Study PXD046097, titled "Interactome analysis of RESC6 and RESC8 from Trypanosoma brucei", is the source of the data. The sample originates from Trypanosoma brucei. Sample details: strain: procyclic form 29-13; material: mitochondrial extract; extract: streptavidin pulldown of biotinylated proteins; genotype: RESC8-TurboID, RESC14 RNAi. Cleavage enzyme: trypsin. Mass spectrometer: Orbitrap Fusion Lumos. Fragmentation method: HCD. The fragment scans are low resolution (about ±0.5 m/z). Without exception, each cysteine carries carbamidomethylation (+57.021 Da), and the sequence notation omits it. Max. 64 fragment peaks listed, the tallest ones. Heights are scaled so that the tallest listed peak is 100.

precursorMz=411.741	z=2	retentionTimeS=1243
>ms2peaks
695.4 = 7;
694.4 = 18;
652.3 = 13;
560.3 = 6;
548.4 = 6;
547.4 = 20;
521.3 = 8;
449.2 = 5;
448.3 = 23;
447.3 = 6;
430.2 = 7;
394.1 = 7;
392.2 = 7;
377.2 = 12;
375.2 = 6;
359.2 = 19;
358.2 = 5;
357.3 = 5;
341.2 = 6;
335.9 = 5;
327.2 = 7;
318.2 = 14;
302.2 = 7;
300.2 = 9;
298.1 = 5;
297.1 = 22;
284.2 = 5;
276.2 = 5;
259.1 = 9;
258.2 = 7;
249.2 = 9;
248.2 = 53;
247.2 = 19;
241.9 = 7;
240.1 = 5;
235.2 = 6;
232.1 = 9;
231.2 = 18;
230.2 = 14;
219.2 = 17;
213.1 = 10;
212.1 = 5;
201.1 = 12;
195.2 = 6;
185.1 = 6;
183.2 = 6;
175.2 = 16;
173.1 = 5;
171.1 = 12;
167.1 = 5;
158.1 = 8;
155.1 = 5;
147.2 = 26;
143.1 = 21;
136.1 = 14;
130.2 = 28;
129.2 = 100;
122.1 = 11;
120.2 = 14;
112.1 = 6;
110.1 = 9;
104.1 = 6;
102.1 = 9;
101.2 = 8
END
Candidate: KFVAETK (confidence 99%)
PTMs: none
Theoretical neutral mass: 821.4647 Da
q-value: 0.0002
From protein: NADH dehydrogenase [ubiquinone] 1 alpha subcomplex assembly factor 3 (Tb11.01.1500, Q383V4)
Location: 159-165
Species: Trypanosoma brucei
Neutral mass: 821.467 Da
Residues the ladder does not order: E5-T6
Peak annotations: a_1 101.2, imm F 120.2, y_1-H2O 129.2, y_1 147.2, y_2-H2O 230.2, y_2-NH3 231.2, y_2 or a_2 248.2, b_2-H2O 258.2, b_2-NH3 259.1, b_2 276.2, b_3-H2O 357.3, b_3-NH3 358.2, y_3-H2O 359.2, b_3 375.2, y_3 377.2, y_4-H2O 430.2, y_4 448.3, y_4 isotope 449.2, y_5 547.4, y_5 isotope 548.4, y_6 694.4, y_6 isotope 695.4